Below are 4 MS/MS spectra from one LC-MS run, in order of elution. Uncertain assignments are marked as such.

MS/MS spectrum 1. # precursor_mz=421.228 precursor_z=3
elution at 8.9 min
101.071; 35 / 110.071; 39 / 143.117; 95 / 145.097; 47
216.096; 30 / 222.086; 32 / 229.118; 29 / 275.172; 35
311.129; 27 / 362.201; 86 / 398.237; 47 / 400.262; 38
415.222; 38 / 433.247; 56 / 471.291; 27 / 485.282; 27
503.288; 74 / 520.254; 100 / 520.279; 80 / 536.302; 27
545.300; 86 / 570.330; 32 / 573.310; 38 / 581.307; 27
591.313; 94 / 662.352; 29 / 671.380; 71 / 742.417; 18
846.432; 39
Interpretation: no confident match

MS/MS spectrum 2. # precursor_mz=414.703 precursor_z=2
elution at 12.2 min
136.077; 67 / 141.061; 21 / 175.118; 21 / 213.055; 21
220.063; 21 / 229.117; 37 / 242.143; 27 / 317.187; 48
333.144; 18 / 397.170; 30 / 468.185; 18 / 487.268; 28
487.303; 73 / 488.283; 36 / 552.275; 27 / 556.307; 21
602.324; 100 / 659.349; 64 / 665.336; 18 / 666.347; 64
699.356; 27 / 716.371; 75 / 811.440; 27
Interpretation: unassigned

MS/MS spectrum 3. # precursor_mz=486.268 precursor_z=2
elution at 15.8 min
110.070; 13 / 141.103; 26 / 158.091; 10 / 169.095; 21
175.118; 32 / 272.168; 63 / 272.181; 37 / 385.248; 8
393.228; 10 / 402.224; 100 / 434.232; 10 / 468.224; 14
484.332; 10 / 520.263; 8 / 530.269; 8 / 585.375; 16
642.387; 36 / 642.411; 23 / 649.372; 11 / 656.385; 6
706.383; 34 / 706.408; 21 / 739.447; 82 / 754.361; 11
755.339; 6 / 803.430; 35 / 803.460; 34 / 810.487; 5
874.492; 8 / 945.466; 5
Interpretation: unassigned

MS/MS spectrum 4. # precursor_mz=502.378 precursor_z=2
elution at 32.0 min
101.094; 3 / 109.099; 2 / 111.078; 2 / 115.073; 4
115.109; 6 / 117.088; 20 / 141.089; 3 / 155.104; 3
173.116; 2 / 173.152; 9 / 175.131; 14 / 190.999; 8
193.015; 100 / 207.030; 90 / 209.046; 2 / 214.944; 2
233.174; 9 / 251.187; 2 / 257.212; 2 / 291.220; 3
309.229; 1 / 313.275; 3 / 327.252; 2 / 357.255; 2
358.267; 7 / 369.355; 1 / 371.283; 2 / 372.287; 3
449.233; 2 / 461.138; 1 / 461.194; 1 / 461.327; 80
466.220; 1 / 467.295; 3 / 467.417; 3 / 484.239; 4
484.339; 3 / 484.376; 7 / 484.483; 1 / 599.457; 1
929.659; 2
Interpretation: not identified

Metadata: The peptides come from proteins digested with trypsin. The mass spectrometer was TripleTOF 5600.